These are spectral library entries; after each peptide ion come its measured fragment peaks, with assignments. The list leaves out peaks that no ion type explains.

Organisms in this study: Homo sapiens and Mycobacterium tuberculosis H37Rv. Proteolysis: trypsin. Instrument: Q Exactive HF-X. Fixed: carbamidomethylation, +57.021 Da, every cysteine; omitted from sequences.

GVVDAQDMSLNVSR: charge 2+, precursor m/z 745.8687
101.071	12	imm Q
129.102	63	a(2)
157.097	58	b(2)
175.119	24	y(1)
200.103	7	int. AQ
215.103	29	int. VD
228.134	14	int. LN
244.093	13	int. QD
256.165	16	b(3)
262.151	31	y(2)
286.139	9	int. VDA
315.130	10	int. DAQ
315.166	13	int. SLN
361.219	10	y(3)
371.192	10	b(4)
414.235	10	int. SLNV
430.157	7	int. DAQD
475.264	22	y(4)
516.251	7	y(9)-H2O++
588.345	18	y(5)
675.378	49	y(6)
806.418	57	y(7)
921.445	100	y(8)
1031.488	7	y(9)-H2O
1032.476	15	y(9)-NH3
1049.507	59	y(9)
1120.542	48	y(10)
1235.566	82	y(11)
1334.634	10	y(12)
Match confidence: 99%

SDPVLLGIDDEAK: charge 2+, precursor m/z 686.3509
129.102	12	y(1)-H2O
130.086	9	y(1)-NH3
147.113	12	y(1)
218.150	11	y(2)
300.118	28	b(3)
329.182	11	y(3)-H2O
330.166	13	y(3)-NH3
371.192	14	a(4)
399.187	28	b(4)
462.219	17	y(4)
512.271	20	b(5)
577.246	22	y(5)
585.323	15	y(11)++
690.330	12	y(6)
747.352	100	y(7)
860.435	73	y(8)
973.518	79	y(9)
1072.584	14	y(10)
Match confidence: 99%

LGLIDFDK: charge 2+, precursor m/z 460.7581
120.081	44	imm F
129.102	36	y(1)-H2O
130.086	21	y(1)-NH3
143.118	16	a(2)
147.113	43	y(1)
171.113	54	b(2)
262.139	29	y(2)
284.197	22	b(3)
367.191	46	y(6)-NH3++
409.208	35	y(3)
524.236	37	y(4)
637.318	62	y(5)
750.403	27	y(6)
807.423	100	y(7)
Match confidence: 99%